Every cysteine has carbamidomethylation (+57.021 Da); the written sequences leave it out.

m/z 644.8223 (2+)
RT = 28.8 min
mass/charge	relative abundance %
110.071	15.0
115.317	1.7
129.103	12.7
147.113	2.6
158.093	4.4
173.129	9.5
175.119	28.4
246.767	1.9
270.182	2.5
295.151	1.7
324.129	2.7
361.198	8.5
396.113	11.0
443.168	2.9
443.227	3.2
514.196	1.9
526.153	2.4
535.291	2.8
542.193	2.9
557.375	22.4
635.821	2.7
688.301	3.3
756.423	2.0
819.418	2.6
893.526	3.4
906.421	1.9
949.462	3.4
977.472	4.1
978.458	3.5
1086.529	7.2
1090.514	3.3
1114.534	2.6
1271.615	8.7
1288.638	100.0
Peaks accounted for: 175.119 y1, 893.526 y9, 396.113 b5, 906.421 b11, 977.472 b12, 1114.534 b13, 158.093 y1-NH3, 295.151 y2-NH3, 1086.529 a13, 635.821 prec-H2O(2+), 1288.638 prec, 270.182 int(VAV), 110.071 Imm-H
Proposed sequence: GGSGDVAVLGAAHR + a sodium ion in place of a proton (+21.982 Da) (site open)
How sure: 0.25
Precursor neutral mass: 1287.630 Da

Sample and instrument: Sample details: material: cell pellet. Proteolytic enzyme: trypsin. Instrument: Q Exactive.